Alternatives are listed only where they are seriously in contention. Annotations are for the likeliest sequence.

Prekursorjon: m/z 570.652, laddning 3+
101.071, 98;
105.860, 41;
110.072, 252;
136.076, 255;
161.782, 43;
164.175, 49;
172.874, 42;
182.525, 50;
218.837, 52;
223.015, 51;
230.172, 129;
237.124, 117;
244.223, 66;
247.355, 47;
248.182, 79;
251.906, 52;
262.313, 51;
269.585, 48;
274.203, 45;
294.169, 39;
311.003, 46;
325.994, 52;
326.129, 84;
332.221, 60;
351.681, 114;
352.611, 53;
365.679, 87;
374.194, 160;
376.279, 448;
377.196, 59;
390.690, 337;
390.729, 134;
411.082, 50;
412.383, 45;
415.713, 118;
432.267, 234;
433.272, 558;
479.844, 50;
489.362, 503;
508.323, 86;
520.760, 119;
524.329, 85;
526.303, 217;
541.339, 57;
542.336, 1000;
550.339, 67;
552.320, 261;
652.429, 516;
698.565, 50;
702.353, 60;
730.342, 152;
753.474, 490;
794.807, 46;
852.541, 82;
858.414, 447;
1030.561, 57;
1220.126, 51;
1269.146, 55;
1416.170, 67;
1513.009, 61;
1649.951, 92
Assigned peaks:
- 376.28: y1
- 489.36: y2
- 652.43: y3
- 753.47: y4
- 852.54: y5
- 326.13: b3
- 730.34: b7
- 365.68: b7^2+
- 858.41: b8
- 520.76: b10-H2O^2+
- 702.35: a7
- 101.07: imm. Q
- 110.07: imm. H
- 136.08: imm. Y
- 230.17: tag ion
Assignment: MGHPHGLQVTYLK[TMT6plex]
Conf.: 0.99
Runners-up: none close
Modified residues: a TMT 6/10/11-plex tag on K13
Molecular formula: C75[13C]4H125N20[15N]O19S
Calculated mass: 1708.9286 Da
Matched intensity: 42%
Bonds covered: 7 of 12
Source protein: ArfGAP with dual PH domains 1 (Adap1, E9PY16)
Position in protein: 189-201
Organism: Mus musculus

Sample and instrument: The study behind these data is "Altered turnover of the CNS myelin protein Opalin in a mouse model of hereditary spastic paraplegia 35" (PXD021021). Origin (species): Mus musculus. Experimental condition: material: brain myelin; mixed conditions: wild type and FA2H knockout at 6, 13 and 17 months. Enzymatic digestion was performed using trypsin. The data come from LTQ Orbitrap Velos. Where isotope peaks gave a fragment's charge, it was converted to its singly charged m/z.